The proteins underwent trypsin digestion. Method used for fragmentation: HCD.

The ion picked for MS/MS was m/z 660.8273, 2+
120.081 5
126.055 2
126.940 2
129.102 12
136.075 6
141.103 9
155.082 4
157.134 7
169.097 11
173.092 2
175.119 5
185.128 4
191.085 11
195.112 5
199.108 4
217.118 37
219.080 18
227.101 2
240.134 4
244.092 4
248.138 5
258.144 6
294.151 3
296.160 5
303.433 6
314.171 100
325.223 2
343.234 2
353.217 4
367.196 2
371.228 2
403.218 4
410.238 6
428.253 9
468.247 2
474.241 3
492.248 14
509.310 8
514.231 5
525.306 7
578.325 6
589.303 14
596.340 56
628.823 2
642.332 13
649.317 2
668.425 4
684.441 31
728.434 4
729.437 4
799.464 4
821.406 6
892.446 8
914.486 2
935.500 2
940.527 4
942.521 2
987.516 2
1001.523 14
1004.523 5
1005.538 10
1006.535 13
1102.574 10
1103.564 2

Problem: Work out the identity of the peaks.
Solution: 684.44 y6; 219.08 b2; 1001.52 y9; 191.09 a2; 1102.57 y10; 175.12 y1; 799.46 y7; 155.08 b2-64; 914.49 y8; 628.82 p-64(2+)

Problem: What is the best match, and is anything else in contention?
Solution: M(+15.99)ATSDDPSILVR [99%]

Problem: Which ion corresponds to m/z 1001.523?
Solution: The ion y9 accounts for m/z 1001.523: the last 9 residues (SDDPSILVR), charge 1+.

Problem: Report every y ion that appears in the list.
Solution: y1, y6, y7, y8, y9 and y10.

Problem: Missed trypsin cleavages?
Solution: It has none.

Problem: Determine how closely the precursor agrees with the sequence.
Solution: A theoretical m/z of 660.8268 puts the error at +0.7 ppm.